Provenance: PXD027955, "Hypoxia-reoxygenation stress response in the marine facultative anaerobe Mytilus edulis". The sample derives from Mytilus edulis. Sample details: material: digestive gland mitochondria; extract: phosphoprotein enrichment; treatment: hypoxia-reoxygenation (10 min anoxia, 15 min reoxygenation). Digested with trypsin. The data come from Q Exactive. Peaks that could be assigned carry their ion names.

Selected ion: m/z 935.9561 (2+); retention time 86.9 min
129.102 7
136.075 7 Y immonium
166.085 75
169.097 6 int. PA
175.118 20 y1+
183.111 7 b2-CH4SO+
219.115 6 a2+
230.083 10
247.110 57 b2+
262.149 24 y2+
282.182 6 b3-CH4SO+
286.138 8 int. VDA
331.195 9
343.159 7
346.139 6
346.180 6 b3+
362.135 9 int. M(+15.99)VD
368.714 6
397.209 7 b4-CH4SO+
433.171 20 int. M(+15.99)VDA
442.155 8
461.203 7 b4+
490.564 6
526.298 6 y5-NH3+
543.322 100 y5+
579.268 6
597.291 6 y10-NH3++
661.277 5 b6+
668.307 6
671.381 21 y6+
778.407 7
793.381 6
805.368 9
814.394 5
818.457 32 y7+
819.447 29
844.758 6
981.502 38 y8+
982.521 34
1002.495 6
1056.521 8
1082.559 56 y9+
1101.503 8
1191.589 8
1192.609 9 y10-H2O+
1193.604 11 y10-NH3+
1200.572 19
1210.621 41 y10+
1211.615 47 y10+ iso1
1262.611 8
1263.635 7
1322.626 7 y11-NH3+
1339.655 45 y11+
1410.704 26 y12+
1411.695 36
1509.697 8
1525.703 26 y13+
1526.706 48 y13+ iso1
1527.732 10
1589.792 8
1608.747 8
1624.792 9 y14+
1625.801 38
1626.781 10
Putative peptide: VM(+15.99)VDAEQTYFQPAISR
Est. probability: 0.99
Modified residues: oxidation on M2; Molecular formula: C82H127N21O27S; Theoretical neutral mass: 1869.8931 Da; Precursor mass error: +2.4 ppm; Explained intensity: 63%; Bonds covered: 12 of 15; Precursor neutral mass: 1869.898 Da; Residues whose order the peaks leave open: V1-M2, P12-I14